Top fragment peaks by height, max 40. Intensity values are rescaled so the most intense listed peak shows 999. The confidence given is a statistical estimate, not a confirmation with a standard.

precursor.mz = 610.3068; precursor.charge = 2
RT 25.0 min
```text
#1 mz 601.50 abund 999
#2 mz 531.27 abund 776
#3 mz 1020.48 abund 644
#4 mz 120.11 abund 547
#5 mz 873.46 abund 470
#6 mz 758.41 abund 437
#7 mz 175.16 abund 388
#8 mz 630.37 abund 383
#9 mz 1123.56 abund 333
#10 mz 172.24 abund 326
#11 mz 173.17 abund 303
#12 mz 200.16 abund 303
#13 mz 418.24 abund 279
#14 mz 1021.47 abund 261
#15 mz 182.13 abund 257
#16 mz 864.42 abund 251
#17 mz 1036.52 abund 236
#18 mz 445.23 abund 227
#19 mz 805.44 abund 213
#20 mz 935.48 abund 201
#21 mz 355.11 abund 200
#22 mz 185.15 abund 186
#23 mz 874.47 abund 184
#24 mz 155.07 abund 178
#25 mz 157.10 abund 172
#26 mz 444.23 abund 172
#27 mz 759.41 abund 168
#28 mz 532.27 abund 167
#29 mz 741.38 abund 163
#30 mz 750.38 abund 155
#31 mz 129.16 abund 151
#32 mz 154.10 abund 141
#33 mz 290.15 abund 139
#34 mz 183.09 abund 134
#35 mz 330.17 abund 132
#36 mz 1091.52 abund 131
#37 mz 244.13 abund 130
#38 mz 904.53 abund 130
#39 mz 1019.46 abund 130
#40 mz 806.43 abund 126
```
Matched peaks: imm F at 120.11 | y1-H2O at 157.10 | a2 at 172.24 | y1 at 175.16 | b2-H2O at 182.13 | b2 at 200.16 | y2 at 290.15 | b3-NH3 at 330.17 | y3 at 418.24 | b4-H2O at 444.23 | b4-NH3 at 445.23 | y4 at 531.27 | y4 M+1 at 532.27 | prec-H2O++ at 601.50 | y5 at 630.37 | y6-NH3 at 741.38 | y6 at 758.41 | y6 M+1 at 759.41 | y7 at 873.46 | y7 M+1 at 874.47 | y8 at 1020.48 | y8 M+1 at 1021.47 | y9 at 1091.52
Peptide candidates:
1. QAFDQVLQDR [0.99]
Modifications: none
Calculated monoisotopic mass: 1218.5993 Da
Precursor mass error: -0.2 ppm
Cleavages seen: 9 of 9
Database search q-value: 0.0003
Protein's organism: Mus musculus
Precursor neutral mass: 1218.599 Da
Stretches of unproven order: none

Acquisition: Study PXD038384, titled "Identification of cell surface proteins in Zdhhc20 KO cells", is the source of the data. The sample is from Mus musculus. Cell surface proteins biotinylated with Sulfo-NHS-SS-biotin and enriched, then digested; about 1 µg loaded on Evotips and separated on an Evosep One (15 cm column, 44 min) coupled to an Orbitrap Fusion Lumos, positive mode, with ion trap CID MS2. Sample conditions: material: pancreatic cancer cells; genotype: wild type (parental); extract: cell surface biotinylation enrichment. Cleaved with trypsin. Tandem mass spectra were obtained on Orbitrap Fusion Lumos by means of HCD fragmentation. Fragments were measured at unit resolution, so match them within 0.5 m/z.